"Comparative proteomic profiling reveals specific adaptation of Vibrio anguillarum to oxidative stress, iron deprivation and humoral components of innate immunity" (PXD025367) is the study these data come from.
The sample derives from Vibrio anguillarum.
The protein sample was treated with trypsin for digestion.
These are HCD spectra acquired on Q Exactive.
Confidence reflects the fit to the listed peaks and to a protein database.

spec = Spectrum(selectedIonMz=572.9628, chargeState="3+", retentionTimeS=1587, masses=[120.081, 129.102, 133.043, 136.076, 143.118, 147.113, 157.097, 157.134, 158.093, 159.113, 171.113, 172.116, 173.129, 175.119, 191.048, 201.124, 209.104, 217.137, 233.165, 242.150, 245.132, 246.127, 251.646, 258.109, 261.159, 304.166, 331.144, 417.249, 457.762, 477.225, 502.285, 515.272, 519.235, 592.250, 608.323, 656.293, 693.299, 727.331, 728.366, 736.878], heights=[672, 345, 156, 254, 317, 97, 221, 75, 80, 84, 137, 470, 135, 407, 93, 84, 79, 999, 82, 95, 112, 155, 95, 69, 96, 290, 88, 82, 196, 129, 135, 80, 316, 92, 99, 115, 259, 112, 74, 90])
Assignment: MLQESVDALLDNGRR
Conf.: probable
Mods: none | Formula: C70H121N23O25S | Error: +2.4 ppm | Share of listed intensity explained: 31% | From protein: DNA-directed RNA polymerase subunit beta' (rpoC, A0A191W0Z3) | Position in protein: 298-312 | Taxon: Vibrio anguillarum | Observed mass: 1715.867 Da
Fragment annotation: y1-17 = 158.093, y1 = 175.119, a2 = 217.137, b2 = 245.132, y4^2+ = 251.646, y8^2+ = 457.762, y4 = 502.285, y9^2+ = 515.272, y11^2+ = 608.323, y13-17^2+ = 728.366, y13^2+ = 736.878